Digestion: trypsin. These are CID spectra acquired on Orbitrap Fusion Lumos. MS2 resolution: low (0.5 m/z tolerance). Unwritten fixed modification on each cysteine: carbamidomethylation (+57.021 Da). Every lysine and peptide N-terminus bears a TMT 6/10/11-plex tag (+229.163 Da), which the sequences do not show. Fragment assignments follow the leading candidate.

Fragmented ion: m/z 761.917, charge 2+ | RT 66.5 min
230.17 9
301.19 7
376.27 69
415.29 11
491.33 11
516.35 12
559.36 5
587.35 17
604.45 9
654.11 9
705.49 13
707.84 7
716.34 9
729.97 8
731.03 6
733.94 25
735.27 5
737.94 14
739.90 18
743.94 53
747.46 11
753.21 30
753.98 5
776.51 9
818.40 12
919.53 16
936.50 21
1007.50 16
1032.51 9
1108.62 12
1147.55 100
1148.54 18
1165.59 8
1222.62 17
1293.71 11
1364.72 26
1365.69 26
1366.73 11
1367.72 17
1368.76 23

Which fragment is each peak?
376.27 y1, 491.33 y2, 604.45 y3, 705.49 y4, 776.51 y5, 936.50 y6, 1007.50 y7, 1108.62 y8, 1222.62 y9, 301.19 b1, 415.29 b2, 516.35 b3, 587.35 b4, 747.46 b5, 818.40 b6, 1032.51 b8, 1147.55 b9, 559.36 a4, 919.53 b7 or y6-NH3, 753.21 prec-H2O++, 1148.54 b9 isotope

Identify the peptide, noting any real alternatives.
ANTACATLDK
Confidence in the match: 0.99
Lower-ranked matches: none found

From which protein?
Myosin, heavy polypeptide 13, skeletal muscle (Myh13, B1AR69), residues 1439 to 1448.